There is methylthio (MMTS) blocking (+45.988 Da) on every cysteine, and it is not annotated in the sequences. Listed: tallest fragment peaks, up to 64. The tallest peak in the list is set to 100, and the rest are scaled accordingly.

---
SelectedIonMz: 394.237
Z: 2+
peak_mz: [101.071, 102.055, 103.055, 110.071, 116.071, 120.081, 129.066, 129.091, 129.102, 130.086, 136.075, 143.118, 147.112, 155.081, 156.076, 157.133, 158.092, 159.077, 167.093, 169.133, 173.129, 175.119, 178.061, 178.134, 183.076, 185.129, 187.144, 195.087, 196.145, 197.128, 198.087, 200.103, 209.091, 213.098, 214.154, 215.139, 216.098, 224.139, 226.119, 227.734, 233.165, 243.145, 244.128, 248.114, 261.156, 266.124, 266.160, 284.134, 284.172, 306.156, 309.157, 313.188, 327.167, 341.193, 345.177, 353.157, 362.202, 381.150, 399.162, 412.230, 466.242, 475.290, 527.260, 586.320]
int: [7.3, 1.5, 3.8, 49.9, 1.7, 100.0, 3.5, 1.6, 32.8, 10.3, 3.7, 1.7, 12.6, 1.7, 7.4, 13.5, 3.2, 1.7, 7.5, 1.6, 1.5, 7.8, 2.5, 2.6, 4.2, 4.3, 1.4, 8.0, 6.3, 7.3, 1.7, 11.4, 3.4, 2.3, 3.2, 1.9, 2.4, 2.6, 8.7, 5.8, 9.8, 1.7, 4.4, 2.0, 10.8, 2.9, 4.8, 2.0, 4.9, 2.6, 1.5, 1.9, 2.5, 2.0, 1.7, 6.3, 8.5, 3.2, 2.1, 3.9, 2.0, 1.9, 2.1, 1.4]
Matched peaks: y1 +K at 147.112, y2 +N at 261.156, y3 +T at 362.202, y4 +I at 475.290, b2 +LA at 185.129, b3 +Q at 313.188, y1-H2O at 129.102, y1-NH3 at 130.086, y2-H2O at 243.145, y2-NH3 at 244.128, y3-NH3 at 345.177, y5-NH3 at 586.320, a2 at 157.133, Imm-Q at 101.071
Proposed peptide: LAQITNK
Assignment confidence: fairly high, 95%
Backbone bonds with an ion: 5 of 6
Protein: Intraflagellar transport protein 52 homolog (IFT52, Q9Y366)
Taxon: Homo sapiens
Measured neutral mass: 786.459 Da

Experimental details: Taxon: Homo sapiens. Sample details: strain: HEK293T; material: whole-cell lysate; extract: none (whole-cell digest); pool: Control-PEROXO and HA-PEROXO cells combined, high pH fractionated. The protein sample was treated with trypsin for digestion. Measured on Q Exactive HF-X.